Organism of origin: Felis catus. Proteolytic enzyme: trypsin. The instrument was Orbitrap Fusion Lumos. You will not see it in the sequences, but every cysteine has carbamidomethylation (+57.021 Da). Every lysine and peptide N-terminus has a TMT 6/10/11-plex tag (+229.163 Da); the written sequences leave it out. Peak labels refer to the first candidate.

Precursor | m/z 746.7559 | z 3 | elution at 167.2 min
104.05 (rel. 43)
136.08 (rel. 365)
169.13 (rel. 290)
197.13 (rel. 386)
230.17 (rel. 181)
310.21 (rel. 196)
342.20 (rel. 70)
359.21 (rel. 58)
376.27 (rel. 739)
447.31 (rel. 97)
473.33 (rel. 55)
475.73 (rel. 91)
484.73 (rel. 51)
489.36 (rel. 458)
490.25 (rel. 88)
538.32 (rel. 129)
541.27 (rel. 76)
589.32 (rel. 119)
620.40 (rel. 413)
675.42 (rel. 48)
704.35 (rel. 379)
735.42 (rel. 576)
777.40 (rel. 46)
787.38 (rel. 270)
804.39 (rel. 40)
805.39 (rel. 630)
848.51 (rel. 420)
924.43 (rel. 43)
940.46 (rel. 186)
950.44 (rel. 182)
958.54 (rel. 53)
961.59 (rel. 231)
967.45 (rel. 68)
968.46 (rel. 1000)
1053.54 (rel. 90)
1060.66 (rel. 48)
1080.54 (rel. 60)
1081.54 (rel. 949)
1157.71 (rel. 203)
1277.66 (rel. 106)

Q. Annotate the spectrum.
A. 376.27 y1 +K, 489.36 y2 +I, 620.40 y3 +M, 735.42 y4 +D, 848.51 y5 +L, 961.59 y6 +I, 1060.66 y7 +V, 1157.71 y8 +P, 359.21 b1 +E, 490.25 b2 +M, 589.32 b3 +V, 704.35 b4 +D, 805.39 b5 +T, 968.46 b6 +Y, 1081.54 b7 +L, 1277.66 b9 +PV, 787.38 b5-H2O, 950.44 b6-H2O, 777.40 a5, 940.46 a6, 1053.54 a7, 169.13 internal-PV-CO, 197.13 internal-PV, 310.21 internal-LPV, 342.20 internal-ILD, 538.32 internal-PVILD, 104.05 imm(M), 136.08 imm(Y), 230.17 whole tag

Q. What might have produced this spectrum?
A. {"EMVDTYLPVILDMIK": "near certain"}